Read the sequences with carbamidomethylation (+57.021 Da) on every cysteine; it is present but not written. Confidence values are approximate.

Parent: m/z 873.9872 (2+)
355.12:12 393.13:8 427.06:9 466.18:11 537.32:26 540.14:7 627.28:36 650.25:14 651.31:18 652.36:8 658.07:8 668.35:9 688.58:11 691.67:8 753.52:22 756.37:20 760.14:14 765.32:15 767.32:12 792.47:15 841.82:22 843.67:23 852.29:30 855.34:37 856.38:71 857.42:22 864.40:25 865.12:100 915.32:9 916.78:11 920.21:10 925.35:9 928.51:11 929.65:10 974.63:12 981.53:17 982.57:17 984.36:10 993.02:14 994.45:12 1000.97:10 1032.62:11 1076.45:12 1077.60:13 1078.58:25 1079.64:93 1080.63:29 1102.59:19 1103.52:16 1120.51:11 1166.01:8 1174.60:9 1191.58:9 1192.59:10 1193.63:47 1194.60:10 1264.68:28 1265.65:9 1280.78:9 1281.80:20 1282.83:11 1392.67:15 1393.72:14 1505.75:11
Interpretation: QLLQANPILESFGNAK[+4.0251] (prob. 99%)
Modifications: a SILAC label on K16
Monoisotopic mass: 1745.9614 Da
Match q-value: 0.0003
From protein: Myosin-10 (MYH10, P35580)
Organism: Homo sapiens
Neutral mass: 1745.960 Da
Order not shown by the fragments: Q1-L2, S11-F12, G13-K16
Labelled peaks: b3 = 355.12, y4 = 393.13, b4-NH3 = 466.18, b5-NH3 = 537.32, y6 = 627.28, b6-NH3 = 651.31, b6-NH3 isotope = 652.36, b6 = 668.35, y14++ = 753.52, y7 = 756.37, b7 = 765.32, precursor-H2O++ = 865.12, b9-NH3 = 974.63, y9 = 982.57, y10 = 1079.64, y10 isotope = 1080.63, b10-H2O = 1102.59, b10-H2O isotope = 1103.52, b10 = 1120.51, y11 = 1193.63, y11 isotope = 1194.60, y12 = 1264.68, y12 isotope = 1265.65, y13 = 1392.67, y14 = 1505.75

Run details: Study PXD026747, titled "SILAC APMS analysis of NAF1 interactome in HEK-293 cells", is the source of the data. Sample organism: Homo sapiens. Conditions of this sample: strain: Flp-In T-REx 293; material: cells; time: 3 h induction. Proteolytic enzyme: trypsin. MS/MS acquired on LTQ Orbitrap Elite. The fragment scans are low resolution (about ±0.5 m/z).